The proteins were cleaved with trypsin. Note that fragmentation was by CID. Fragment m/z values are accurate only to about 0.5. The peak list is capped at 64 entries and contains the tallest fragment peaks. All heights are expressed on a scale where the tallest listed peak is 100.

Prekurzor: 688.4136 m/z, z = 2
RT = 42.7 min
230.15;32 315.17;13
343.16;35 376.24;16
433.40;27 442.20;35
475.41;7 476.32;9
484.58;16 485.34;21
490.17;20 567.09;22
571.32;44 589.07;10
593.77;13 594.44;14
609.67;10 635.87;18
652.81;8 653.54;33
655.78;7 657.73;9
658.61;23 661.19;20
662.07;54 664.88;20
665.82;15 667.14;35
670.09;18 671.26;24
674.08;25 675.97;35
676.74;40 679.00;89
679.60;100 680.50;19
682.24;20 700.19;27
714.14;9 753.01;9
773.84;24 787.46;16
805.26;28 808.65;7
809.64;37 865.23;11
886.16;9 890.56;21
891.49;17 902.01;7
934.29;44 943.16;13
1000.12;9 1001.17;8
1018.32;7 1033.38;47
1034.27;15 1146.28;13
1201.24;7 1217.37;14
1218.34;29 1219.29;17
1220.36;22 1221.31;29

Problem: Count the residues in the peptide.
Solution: A total of 8 residues.

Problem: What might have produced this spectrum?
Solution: [TMT6plex]-LVEESVNK[TMT6plex]
Certainty: 99%
Competing matches: none close

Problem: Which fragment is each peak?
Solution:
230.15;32[unknown] 315.17;13[a1]
343.16;35[b1] 376.24;16[y1]
433.40;27[unknown] 442.20;35[b2]
475.41;7[unknown] 476.32;9[unknown]
484.58;16[unknown] 485.34;21[unknown]
490.17;20[y2] 567.09;22[unknown]
571.32;44[b3] 589.07;10[y3]
593.77;13[unknown] 594.44;14[unknown]
609.67;10[unknown] 635.87;18[unknown]
652.81;8[unknown] 653.54;33[unknown]
655.78;7[unknown] 657.73;9[unknown]
658.61;23[unknown] 661.19;20[unknown]
662.07;54[unknown] 664.88;20[unknown]
665.82;15[unknown] 667.14;35[unknown]
670.09;18[unknown] 671.26;24[unknown]
674.08;25[unknown] 675.97;35[y4]
676.74;40[unknown] 679.00;89[unknown]
679.60;100[prec-H2O^2] 680.50;19[unknown]
682.24;20[b4-H2O] 700.19;27[b4]
714.14;9[unknown] 753.01;9[unknown]
773.84;24[unknown] 787.46;16[unknown]
805.26;28[y5] 808.65;7[unknown]
809.64;37[unknown] 865.23;11[unknown]
886.16;9[b6] 890.56;21[unknown]
891.49;17[unknown] 902.01;7[unknown]
934.29;44[y6] 943.16;13[unknown]
1000.12;9[unknown] 1001.17;8[unknown]
1018.32;7[unknown] 1033.38;47[y7]
1034.27;15[y7 13C] 1146.28;13[unknown]
1201.24;7[unknown] 1217.37;14[unknown]
1218.34;29[unknown] 1219.29;17[unknown]
1220.36;22[unknown] 1221.31;29[unknown]